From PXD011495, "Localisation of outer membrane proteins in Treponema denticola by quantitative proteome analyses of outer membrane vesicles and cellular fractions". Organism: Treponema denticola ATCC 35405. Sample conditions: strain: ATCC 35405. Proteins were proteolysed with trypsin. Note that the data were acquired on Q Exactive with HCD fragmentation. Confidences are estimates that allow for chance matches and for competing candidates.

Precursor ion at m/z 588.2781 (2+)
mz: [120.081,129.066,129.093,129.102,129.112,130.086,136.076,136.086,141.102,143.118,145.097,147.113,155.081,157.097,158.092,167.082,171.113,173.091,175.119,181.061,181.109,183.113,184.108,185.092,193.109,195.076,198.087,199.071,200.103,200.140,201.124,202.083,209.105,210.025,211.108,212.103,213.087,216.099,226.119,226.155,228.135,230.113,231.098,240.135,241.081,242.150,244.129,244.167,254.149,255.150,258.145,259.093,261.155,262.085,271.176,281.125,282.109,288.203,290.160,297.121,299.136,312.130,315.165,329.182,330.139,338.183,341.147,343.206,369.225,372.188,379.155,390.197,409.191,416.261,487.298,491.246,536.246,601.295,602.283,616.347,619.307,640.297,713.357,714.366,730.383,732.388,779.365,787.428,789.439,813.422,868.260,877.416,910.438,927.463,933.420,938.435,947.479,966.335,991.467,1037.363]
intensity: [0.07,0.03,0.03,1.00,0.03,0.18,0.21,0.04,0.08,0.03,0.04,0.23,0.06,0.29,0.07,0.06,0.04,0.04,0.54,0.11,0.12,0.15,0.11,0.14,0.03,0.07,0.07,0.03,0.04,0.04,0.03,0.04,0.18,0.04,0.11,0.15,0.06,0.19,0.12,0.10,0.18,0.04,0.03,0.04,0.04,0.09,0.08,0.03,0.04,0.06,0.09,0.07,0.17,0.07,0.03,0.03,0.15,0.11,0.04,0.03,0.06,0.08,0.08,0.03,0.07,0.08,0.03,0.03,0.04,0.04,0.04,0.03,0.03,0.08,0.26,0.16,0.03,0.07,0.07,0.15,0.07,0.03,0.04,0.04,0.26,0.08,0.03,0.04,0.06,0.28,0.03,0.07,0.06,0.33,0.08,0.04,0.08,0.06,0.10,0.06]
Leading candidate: SPNM[Oxidation]NEAQLR (almost certain)
Modifications: oxidation on M4
Elemental formula: C46H78N16O18S
Theoretical neutral mass: 1174.5401 Da
Precursor mass error: +1.3 ppm
Backbone bonds with an ion: 8 of 9
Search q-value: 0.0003
Taxon: Treponema denticola
Order not shown by the fragments: S1-P2
Marked peaks:
175.119,y(1) +R
288.203,y(2) +L
416.261,y(3) +Q
487.298,y(4) +A
616.347,y(5) +E
730.383,y(6) +N
877.416,y(7) +M[Oxidation]
991.467,y(8) +N
185.092,b(2) +SP
299.136,b(3) +N
158.092,y(1)-17
271.176,y(2)-17
713.357,y(6)-17
813.422,y(7)-64
927.463,y(8)-64
536.246,y(9)-17^2
167.082,b(2)-18
281.125,b(3)-18
282.109,b(3)-17
157.097,a(2)
129.112,R immonium
Probably mixed in: INSQIQTENK, 2+, precursor 587.81. Ions: y(1) 147.113, b(2) 228.135, y(2) 261.155, b(3) 315.165, y(3) 390.197, y(4) 491.246, y(5) 619.307, y(6) 732.388, y(8) 947.479